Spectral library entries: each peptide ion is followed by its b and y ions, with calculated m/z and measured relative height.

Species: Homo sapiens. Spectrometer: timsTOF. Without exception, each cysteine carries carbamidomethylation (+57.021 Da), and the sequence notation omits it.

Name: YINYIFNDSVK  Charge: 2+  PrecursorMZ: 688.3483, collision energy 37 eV
[277.1547,42] "b2"
[391.1976,38] "b3"
[448.2402,49] "y4"
[554.2609,100] "b4"
[709.3515,20] "y6"
[822.4356,65] "y7"
[985.4989,32] "y8"
[1099.5419,50] "y9"

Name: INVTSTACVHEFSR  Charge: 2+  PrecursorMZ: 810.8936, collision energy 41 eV
[228.1343,88] "b2"
[327.2027,68] "b3"
[409.2194,100] "y3"
[538.2620,76] "y4"
[675.3209,73] "y5"
[934.4200,74] "y7"
[1005.4571,48] "y8"
[1083.5251,41] "b10"
[1106.5048,15] "y9"
[1193.5367,56] "y10"
[1294.5845,74] "y11"
[1393.6528,12] "y12"

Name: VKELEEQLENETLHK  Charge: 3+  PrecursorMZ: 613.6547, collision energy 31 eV
[364.6949,74] "b6++"
[371.1981,44] "y6++"
[428.7242,83] "b7++"
[498.3035,67] "y4"
[549.7875,99] "b9++"
[556.2908,66] "y9++"
[599.3399,14] "b5"
[620.8120,88] "y10++"
[627.3461,70] "y5"
[671.3303,61] "b11++"
[685.3333,63] "y11++"
[728.3825,45] "b6"
[741.3890,34] "y6"
[741.8754,69] "y12++"
[806.3967,57] "y13++"
[856.4411,60] "b7"
[870.4316,94] "y7"
[870.4442,100] "y14++"
[969.5251,37] "b8"
[983.5156,59] "y8"
[1098.5677,17] "b9"

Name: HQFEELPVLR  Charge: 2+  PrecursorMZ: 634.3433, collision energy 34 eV
[484.3242,75] "y4"
[597.4083,64] "y5"
[726.4509,64] "y6"
[784.3624,100] "b6"
[855.4935,51] "y7"
[1002.5618,31] "y8"
[1130.6205,39] "y9"

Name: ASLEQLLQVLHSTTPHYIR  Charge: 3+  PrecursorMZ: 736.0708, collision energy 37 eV
[401.2031,46] "b4"
[451.2664,40] "y3"
[529.2617,30] "b5"
[556.2858,91] "y9++"
[685.3780,46] "y5"
[726.3913,85] "y12++"
[755.4298,44] "b7"
[782.9333,43] "y13++"
[839.4754,100] "y14++"
[883.4883,53] "b8"
[903.5047,32] "y15++"
[968.0260,78] "y16++"
[974.5054,30] "y8"
[1111.5643,22] "y9"
[1224.6484,32] "y10"

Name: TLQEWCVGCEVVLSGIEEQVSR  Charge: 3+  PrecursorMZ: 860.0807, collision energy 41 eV
[472.2402,23] "b4"
[489.2780,22] "y4"
[559.2960,14] "y10++"
[618.3206,99] "y5"
[658.3195,100] "b5"
[658.3644,73] "y12++"
[747.3632,56] "y6"
[860.4472,40] "y7"
[917.4186,36] "b7"
[917.4687,68] "y8"
[974.4400,52] "b8"
[1004.5007,69] "y9"
[1117.5848,56] "y10"
[1134.4707,28] "b9"

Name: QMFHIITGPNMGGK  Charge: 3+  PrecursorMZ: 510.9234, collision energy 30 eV
[261.1557,58] "y3"
[302.1496,42] "y6++"
[381.1842,85] "y8++"
[392.1962,43] "y4"
[506.2391,31] "y5"
[544.2336,100] "b4"
[603.2919,55] "y6"
[657.3177,51] "b5"
[660.3134,37] "y7"
[761.3610,83] "y8"
[770.4018,31] "b6"
[874.4451,40] "y9"
[987.5292,15] "y10"
[1271.6565,27] "y12"

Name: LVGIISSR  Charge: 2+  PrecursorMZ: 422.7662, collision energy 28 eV
[213.1598,3] "b2"
[262.1510,3] "y2"
[270.1812,10] "b3"
[349.1830,17] "y3"
[383.2653,3] "b4"
[462.2671,15] "y4"
[575.3511,19] "y5"
[632.3726,100] "y6"
[731.4410,26] "y7"

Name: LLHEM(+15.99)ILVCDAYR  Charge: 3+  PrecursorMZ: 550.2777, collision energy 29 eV
[338.1823,9] "y2"
[409.2194,78] "y3"
[493.2769,87] "b4"
[524.2463,53] "y4"
[640.3123,60] "b5"
[684.2770,100] "y5"
[753.3964,69] "b6"
[783.3454,64] "y6"
[866.4804,61] "b7"
[896.4294,29] "y7"

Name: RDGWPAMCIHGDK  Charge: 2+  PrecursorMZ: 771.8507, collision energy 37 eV
[272.1353,100] "b2"
[319.1612,83] "y3"
[456.2201,76] "y4"
[814.3665,17] "b7"
[931.4124,73] "y8"
[1028.4652,58] "y9"
[1224.5400,97] "b10"

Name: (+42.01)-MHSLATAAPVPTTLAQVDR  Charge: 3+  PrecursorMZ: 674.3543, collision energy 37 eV
[311.1172,74] "b2"
[389.2143,89] "y3"
[398.1493,38] "b3"
[461.7262,100] "b9++"
[500.7747,58] "y9++"
[511.2333,68] "b4"
[517.2729,39] "y4"
[582.2704,50] "b5"
[588.3100,43] "y5"
[683.3181,35] "b6"
[701.3940,55] "y6"
[754.3552,83] "b7"
[802.4418,46] "y7"
[825.3923,55] "b8"
[903.4894,78] "y8"
[1000.5422,53] "y9"
[1021.5135,53] "b10"